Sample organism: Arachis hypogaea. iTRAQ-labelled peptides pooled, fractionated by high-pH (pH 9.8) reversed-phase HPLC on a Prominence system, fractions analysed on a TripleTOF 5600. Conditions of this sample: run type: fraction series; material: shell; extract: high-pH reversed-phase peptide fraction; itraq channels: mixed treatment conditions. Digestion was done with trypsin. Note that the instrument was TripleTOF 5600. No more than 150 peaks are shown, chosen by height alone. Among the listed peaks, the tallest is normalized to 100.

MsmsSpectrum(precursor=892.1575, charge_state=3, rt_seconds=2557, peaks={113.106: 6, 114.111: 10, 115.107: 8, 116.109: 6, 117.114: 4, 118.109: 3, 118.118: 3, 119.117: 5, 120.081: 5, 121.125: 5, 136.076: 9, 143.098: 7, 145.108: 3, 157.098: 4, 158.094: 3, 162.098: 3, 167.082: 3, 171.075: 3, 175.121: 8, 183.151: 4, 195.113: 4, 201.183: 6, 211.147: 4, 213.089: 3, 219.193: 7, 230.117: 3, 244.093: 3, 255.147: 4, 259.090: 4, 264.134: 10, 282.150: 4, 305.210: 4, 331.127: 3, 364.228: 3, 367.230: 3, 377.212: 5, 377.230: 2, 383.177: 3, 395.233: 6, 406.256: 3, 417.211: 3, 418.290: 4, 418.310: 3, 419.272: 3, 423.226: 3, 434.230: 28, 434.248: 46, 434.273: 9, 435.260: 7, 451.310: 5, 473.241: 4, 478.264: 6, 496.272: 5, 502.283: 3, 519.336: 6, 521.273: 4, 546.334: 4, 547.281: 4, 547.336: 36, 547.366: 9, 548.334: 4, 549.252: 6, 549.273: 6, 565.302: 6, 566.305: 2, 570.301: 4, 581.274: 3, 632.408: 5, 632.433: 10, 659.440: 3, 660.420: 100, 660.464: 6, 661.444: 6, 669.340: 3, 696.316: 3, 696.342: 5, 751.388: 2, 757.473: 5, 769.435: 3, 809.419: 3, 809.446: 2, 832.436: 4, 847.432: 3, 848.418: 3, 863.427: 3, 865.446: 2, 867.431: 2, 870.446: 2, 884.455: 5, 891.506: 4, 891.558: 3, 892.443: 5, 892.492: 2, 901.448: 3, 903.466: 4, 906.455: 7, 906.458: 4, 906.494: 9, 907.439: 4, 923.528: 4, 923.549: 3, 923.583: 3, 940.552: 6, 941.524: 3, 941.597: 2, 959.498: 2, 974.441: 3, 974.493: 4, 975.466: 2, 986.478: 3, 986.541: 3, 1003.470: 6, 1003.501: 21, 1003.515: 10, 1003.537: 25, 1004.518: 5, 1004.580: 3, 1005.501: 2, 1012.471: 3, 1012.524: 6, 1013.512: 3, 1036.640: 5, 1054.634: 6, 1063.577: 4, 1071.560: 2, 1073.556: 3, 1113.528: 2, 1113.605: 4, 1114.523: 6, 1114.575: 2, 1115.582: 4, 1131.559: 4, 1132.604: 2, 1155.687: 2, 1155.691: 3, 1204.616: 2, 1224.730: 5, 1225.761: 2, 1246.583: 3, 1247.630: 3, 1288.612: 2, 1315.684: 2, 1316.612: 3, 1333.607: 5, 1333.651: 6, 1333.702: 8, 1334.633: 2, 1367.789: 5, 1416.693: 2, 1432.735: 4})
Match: (itraq8)-EILPPSLTSVSDQPPLFDGTTR, probability 99%
PTMs: an iTRAQ 8-plex tag on the N-terminus; Error: +12.6 ppm; Matched intensity: 46%; Cleavages seen: 19 of 21; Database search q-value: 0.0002; From protein: glutathione transferase (Ahy_B02g059269, A0A445AGE9); Location: 8-29; Species: Arachis hypogaea
Fragment ions:
113.106 → tag reporter
114.111 → tag reporter
115.107 → tag reporter
116.109 → tag reporter
117.114 → tag reporter
118.109 → tag reporter
118.118 → tag reporter
119.117 → tag reporter
158.094 → y1-NH3+
175.121 → y1+
195.113 → int. PP
244.093 → int. DQ
305.210 → cleaved tag
377.212 → y3+
406.256 → a1+
417.211 → y4-NH3+
434.230 → y4+
434.248 → b1+
496.272 → int. PPSLT
519.336 → a2+
547.336 → b2+
549.252 → y5+
632.433 → a3+
660.420 → b3+
696.342 → y6+
757.473 → b4+
809.419 → y7+
867.431 → y16++
906.458 → y8+
923.549 → b6-H2O+
986.478 → y9-NH3+
1003.515 → y9+
1004.518 → y9+ isotope
1036.640 → b7-H2O+
1054.634 → b7+
1131.559 → y10+
1155.691 → b8+
1224.730 → b9-H2O+
1246.583 → y11+
1316.612 → y12-NH3+
1333.651 → y12+
1432.735 → y13+